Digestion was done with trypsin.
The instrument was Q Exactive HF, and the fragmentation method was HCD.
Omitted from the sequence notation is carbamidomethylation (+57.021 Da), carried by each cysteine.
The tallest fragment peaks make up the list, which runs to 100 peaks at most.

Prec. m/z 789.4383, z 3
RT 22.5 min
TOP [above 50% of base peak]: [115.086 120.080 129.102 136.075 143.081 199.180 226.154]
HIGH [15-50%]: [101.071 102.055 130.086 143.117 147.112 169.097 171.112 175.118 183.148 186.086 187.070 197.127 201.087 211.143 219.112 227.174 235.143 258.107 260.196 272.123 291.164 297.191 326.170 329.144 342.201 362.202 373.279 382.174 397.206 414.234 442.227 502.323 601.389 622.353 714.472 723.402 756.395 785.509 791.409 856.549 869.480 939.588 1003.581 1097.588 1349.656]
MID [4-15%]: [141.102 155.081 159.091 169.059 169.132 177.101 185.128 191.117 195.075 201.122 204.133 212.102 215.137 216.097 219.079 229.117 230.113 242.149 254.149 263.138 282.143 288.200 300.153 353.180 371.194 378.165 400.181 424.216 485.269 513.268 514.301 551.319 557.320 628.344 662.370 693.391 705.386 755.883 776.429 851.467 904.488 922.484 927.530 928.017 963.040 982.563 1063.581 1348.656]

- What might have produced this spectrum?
  AAEGIAPKPLDATQM[+15.9949]AALVELLK
ID confidence: 99%
Other possibilities: none

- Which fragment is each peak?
    147.112 y(1)
  260.196 y(2)
  373.279 y(3)
  502.323 y(4)
  601.389 y(5)
  714.472 y(6)
  785.509 y(7)
  856.549 y(8)
  1003.581 y(9)
  963.040 y(18)++
  143.081 b(2)
  272.123 b(3)
  329.144 b(4)
  442.227 b(5)
  513.268 b(6)
  1063.581 b(11)
  755.883 b(15)++
  129.102 y(1)-H2O
  130.086 y(1)-NH3
  939.588 y(9)-CH4SO
  557.320 y(10)-H2O++
  424.216 b(5)-H2O
  115.086 a(2)
  414.234 a(5)
  485.269 a(6)
  242.149 internal GIA
  258.107 internal AEG
  282.143 internal EGI-H2O
  297.191 internal APK
  300.153 internal EGI
  326.170 internal PLD
  342.201 internal LVE
  397.206 internal PLDA
  551.319 internal PKPLD
  622.353 internal PKPLDA
  101.071 Imm-Q
  102.055 Imm-E

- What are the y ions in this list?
  y1, y2, y3, y4, y5, y6, y7, y8, y9 and y18.

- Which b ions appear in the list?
  b2, b3, b4, b5, b6, b11 and b15.

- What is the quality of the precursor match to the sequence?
  Compared with the calculated m/z (789.4382), the error amounts to +0.2 ppm.